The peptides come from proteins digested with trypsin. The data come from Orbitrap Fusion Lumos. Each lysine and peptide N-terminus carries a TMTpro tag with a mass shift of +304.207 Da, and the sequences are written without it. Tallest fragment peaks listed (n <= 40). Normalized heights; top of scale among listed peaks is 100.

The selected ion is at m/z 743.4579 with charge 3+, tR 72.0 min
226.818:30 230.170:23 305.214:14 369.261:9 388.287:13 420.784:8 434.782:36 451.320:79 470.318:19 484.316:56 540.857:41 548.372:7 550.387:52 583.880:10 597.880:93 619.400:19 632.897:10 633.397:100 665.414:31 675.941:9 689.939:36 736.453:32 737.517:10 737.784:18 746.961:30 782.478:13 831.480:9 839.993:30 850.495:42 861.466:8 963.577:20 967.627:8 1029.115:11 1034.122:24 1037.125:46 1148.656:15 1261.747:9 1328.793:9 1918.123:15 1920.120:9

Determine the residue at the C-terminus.
It is lysine (K).

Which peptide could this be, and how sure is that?
KMVINALNAN(+0.98)VK
Certainty: near certain, 99%
Other candidates: none close

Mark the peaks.
b6 2+: 633.397
b5 2+: 597.880
y1: 451.320
b3 2+: 484.316
y2: 550.387
y5: 850.495
b4 2+: 540.857
b7 2+: 689.939
b2 2+: 434.782
y4: 736.453
y3: 665.414
b8 2+: 746.961
b10 2+: 839.993
y6: 963.577
prec-NH3 3+: 737.784
y8: 1148.656
tag ion: 305.214
b9 2+: 782.478
b1: 737.517
b1 2+: 369.261
b10-NH3 2+: 831.480
y9: 1261.747
b3: 967.627

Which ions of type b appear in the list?
b1, b2, b3, b4, b5, b6, b7, b8, b9 and b10.

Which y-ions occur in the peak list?
y1, y2, y3, y4, y5, y6, y8 and y9.

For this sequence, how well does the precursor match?
The calculated m/z is 743.4587, so the error is -1.1 ppm.

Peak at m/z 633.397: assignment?
The annotation at m/z 633.397 is b6 2+, which stands for the first 6 residues (KMVINA), charge 2+.